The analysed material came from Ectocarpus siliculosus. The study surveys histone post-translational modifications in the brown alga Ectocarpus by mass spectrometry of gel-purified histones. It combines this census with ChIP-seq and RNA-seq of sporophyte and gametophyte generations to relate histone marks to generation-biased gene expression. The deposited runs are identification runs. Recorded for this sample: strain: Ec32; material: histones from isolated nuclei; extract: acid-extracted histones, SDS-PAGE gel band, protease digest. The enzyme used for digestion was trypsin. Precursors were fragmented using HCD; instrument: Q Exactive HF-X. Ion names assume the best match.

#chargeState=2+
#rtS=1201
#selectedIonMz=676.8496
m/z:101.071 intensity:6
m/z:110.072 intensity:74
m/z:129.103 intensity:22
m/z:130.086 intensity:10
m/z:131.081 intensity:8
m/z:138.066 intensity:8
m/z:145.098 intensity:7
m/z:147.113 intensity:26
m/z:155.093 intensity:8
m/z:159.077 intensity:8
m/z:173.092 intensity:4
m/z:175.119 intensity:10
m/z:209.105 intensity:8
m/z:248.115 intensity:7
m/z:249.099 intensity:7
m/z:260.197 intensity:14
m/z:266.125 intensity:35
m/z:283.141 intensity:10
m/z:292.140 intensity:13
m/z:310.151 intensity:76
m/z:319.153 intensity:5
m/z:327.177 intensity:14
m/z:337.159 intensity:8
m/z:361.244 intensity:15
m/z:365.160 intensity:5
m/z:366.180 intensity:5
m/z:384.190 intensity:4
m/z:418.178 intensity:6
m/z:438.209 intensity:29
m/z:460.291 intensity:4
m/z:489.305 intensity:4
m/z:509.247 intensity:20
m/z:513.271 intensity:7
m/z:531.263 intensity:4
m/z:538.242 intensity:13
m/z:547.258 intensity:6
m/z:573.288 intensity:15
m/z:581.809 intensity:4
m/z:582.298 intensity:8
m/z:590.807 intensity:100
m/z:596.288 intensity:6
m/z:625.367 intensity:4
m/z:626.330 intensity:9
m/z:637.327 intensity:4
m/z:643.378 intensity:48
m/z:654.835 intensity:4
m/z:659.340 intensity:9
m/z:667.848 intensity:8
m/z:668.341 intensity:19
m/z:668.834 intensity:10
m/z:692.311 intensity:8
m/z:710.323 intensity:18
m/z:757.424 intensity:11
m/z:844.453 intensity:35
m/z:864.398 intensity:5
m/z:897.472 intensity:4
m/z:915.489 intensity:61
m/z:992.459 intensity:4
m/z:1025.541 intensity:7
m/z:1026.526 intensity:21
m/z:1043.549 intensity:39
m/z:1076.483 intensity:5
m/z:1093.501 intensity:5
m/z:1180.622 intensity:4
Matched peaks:
m/z 101.071: imm Q
m/z 110.072: imm H
m/z 129.103: y1-H2O
m/z 130.086: y1-NH3
m/z 131.081: AS-CO internal
m/z 145.098: a2
m/z 147.113: y1
m/z 159.077: AS internal
m/z 173.092: b2
m/z 209.105: AH internal
m/z 260.197: y2
m/z 266.125: HQ internal
m/z 283.141: PGQ internal
m/z 292.140: b3-H2O
m/z 310.151: b3
m/z 337.159: AHQ internal
m/z 361.244: y3
m/z 384.190: PGQT internal
m/z 438.209: b4
m/z 489.305: y4
m/z 509.247: b5
m/z 513.271: y10-H2O(2+)
m/z 547.258: b11(2+)
m/z 581.809: y11-H2O(2+)
m/z 582.298: y11-NH3(2+)
m/z 590.807: y11(2+)
m/z 625.367: y6-H2O
m/z 626.330: y12(2+)
m/z 643.378: y6
m/z 667.848: parent-H2O(2+)
m/z 668.341: parent-NH3(2+)
m/z 692.311: b7-H2O
m/z 710.323: b7
m/z 757.424: y7
m/z 844.453: y8
m/z 864.398: b9
m/z 897.472: y9-H2O
m/z 915.489: y9
m/z 992.459: b10
m/z 1025.541: y10-H2O
m/z 1026.526: y10-NH3
m/z 1043.549: y10
m/z 1076.483: b11-NH3
m/z 1093.501: b11
Candidate peptides: {"TAHQASNPGQTLK": "99%"}
Modifications: none
Intensity explained: 85%
Backbone bonds with an ion: 11 of 12
Residues the ladder does not order: P8-G9